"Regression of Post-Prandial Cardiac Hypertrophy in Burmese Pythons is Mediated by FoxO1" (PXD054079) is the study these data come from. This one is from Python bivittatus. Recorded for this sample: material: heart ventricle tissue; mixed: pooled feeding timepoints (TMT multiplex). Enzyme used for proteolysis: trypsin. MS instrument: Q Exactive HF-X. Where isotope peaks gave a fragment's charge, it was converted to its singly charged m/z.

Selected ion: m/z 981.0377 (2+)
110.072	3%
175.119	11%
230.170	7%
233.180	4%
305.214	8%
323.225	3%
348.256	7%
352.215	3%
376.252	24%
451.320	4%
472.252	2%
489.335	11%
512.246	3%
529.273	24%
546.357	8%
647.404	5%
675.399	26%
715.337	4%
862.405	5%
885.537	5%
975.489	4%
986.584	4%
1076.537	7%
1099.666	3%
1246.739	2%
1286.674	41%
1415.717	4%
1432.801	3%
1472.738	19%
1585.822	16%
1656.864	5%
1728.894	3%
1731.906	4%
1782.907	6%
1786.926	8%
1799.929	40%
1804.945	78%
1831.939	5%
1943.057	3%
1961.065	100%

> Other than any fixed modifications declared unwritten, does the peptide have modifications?
Yes. To be listed: a TMTpro tag on the N-terminus.

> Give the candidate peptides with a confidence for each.
1. (tmtpro)-ALGEPITLFGEGPAER (0.99)

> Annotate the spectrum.
175.119 is y1; 305.214 is tag ion; 348.256 is a1; 376.252 is b1; 472.252 is y4; 489.335 is b2; 512.246 is y5-NH3; 529.273 is y5; 546.357 is b3; 647.404 is a4; 675.399 is b4; 715.337 is y7; 862.405 is y8; 885.537 is b6; 975.489 is y9; 986.584 is b7; 1076.537 is y10; 1099.666 is b8; 1246.739 is b9; 1286.674 is y12; 1415.717 is y13; 1432.801 is b11; 1472.738 is y14; 1585.822 is y15; 1961.065 is precursor

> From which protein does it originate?
LOW QUALITY PROTEIN: U4/U6 small nuclear ribonucleoprotein Prp4 (PRPF4, A0A9F2NV07), residues 116 to 131.

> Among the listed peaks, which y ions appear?
y1, y4, y5, y7, y8, y9, y10, y12, y13, y14 and y15.

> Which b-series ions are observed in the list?
b1, b2, b3, b4, b6, b7, b8, b9 and b11.